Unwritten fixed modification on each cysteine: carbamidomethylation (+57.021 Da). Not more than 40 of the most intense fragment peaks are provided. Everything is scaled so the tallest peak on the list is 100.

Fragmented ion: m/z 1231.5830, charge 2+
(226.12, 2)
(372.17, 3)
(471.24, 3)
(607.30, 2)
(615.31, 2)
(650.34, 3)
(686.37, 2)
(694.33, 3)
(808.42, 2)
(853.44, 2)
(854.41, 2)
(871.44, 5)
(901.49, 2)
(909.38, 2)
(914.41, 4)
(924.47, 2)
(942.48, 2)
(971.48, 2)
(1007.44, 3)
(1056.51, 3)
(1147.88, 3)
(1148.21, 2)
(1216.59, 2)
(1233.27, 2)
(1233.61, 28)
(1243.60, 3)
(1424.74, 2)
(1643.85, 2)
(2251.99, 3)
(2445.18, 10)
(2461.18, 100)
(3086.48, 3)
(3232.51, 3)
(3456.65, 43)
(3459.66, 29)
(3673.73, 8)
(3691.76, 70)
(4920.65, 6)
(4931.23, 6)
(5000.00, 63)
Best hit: WNAVTLWAWDIVVDNCAICR
Certainty: highly likely, 90%
Formula: C111H164N30O30S2 | Monoisotopic mass: 2461.1671 Da | Precursor mass error: -6.4 ppm | Share of listed intensity explained: 6% | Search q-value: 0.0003 | Neutral mass: 2461.151 Da | Residues whose order the peaks leave open: W1-A3, T5-W7, W9-D10, I11-V12, V13-R20
Interpreted peaks:
mz,ion
871.44,b7
372.17,b3
471.24,b4
1007.44,y8
1243.60,b10
924.47,b8-H2O
942.48,b8
854.41,b7-NH3
853.44,b7-H2O

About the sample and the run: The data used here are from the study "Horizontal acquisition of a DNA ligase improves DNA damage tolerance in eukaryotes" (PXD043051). Material from Adineta vaga was analysed. Sample conditions: material: whole animal soluble protein extract. Protease for the digest: trypsin. Acquired on timsTOF Pro.